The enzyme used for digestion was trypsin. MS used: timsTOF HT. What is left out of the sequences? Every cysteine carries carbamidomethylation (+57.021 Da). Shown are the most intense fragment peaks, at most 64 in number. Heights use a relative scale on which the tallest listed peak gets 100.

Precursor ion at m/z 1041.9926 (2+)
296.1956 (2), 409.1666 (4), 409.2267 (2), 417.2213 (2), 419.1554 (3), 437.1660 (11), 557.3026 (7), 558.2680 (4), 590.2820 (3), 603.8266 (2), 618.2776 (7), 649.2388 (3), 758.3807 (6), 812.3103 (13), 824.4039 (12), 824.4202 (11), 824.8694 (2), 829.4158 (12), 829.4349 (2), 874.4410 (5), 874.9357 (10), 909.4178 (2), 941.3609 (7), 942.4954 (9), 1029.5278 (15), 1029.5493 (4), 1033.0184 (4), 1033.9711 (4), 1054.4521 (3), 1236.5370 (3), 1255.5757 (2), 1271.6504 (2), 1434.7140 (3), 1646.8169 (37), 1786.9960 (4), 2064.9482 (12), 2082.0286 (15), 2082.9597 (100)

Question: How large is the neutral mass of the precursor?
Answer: Computed: 2081.971 Da. Method: (m/z − 1.00728) × 2.

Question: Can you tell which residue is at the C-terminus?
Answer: Lysine, K.

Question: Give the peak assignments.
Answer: 2082.9597 [parent] | 1646.8169 [y(15)] | 1029.5278 [y(10)] | 812.3103 [b(7)] | 829.4158 [y(8)] | 437.1660 [b(4)] | 874.9357 [y(16)++ M+1] | 942.4954 [y(9)] | 618.2776 [internal-PDYEI] | 557.3026 [y(5)] | 941.3609 [b(8)] | 758.3807 [y(7)] | 874.4410 [y(16)++] | 1054.4521 [b(9)] | 419.1554 [b(4)-H2O] | 1236.5370 [b(11)-H2O] | 1434.7140 [y(13)] | 649.2388 [b(6)] | 1271.6504 [y(12)]

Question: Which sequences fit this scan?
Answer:
#1 DGYTPDYEISLASNNPQAK (very high, 99%)